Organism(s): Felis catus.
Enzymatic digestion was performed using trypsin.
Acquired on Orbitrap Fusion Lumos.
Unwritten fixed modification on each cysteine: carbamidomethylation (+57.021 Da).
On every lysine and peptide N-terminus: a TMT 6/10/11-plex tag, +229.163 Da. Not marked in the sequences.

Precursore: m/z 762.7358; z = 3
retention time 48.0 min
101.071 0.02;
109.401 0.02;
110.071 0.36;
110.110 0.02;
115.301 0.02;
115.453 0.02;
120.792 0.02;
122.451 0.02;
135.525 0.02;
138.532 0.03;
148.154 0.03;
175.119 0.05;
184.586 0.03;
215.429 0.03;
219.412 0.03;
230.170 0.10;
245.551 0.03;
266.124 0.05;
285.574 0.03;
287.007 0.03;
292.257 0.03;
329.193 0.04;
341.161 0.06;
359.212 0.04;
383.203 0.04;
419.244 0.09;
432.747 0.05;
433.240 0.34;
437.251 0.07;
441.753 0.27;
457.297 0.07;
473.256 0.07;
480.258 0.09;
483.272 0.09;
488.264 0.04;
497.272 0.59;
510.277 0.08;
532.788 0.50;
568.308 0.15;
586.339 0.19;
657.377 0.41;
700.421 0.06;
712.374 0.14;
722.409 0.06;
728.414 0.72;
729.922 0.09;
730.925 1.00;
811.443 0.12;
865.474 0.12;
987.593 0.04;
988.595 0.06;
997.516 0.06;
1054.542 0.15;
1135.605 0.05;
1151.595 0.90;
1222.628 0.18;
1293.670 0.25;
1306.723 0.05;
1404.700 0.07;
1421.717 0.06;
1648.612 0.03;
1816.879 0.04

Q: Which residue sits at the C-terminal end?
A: Arginine, written R.

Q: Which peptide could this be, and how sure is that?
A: GAVEAAHQAAPGWVSQPPGAR [0.99]

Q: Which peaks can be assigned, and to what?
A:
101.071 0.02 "imm(Q)";
109.401 0.02 "n/a";
110.071 0.36 "imm(H)";
110.110 0.02 "n/a";
115.301 0.02 "n/a";
115.453 0.02 "n/a";
120.792 0.02 "n/a";
122.451 0.02 "n/a";
135.525 0.02 "n/a";
138.532 0.03 "n/a";
148.154 0.03 "n/a";
175.119 0.05 "y1+";
184.586 0.03 "n/a";
215.429 0.03 "n/a";
219.412 0.03 "n/a";
230.170 0.10 "whole tag";
245.551 0.03 "n/a";
266.124 0.05 "int HQ";
285.574 0.03 "n/a";
287.007 0.03 "n/a";
292.257 0.03 "n/a";
329.193 0.04 "n/a";
341.161 0.06 "int PGW";
359.212 0.04 "n/a";
383.203 0.04 "y4-NH3+";
419.244 0.09 "n/a";
432.747 0.05 "n/a";
433.240 0.34 "b7++";
437.251 0.07 "n/a";
441.753 0.27 "n/a";
457.297 0.07 "b3+";
473.256 0.07 "n/a";
480.258 0.09 "y5-NH3+";
483.272 0.09 "n/a";
488.264 0.04 "b8-H2O++";
497.272 0.59 "b8++";
510.277 0.08 "n/a";
532.788 0.50 "b9++";
568.308 0.15 "b10++";
586.339 0.19 "b4+";
657.377 0.41 "b5+";
700.421 0.06 "a6+";
712.374 0.14 "y7+";
722.409 0.06 "n/a";
728.414 0.72 "b6+";
729.922 0.09 "n/a";
730.925 1.00 "n/a";
811.443 0.12 "y8+";
865.474 0.12 "b7+";
987.593 0.04 "n/a";
988.595 0.06 "n/a";
997.516 0.06 "y9+";
1054.542 0.15 "y10+";
1135.605 0.05 "b10+";
1151.595 0.90 "y11+";
1222.628 0.18 "y12+";
1293.670 0.25 "y13+";
1306.723 0.05 "n/a";
1404.700 0.07 "y14-NH3+";
1421.717 0.06 "y14+";
1648.612 0.03 "n/a";
1816.879 0.04 "n/a"

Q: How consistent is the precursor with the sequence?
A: Theoretical m/z = 762.7362, thus error = -0.5 ppm.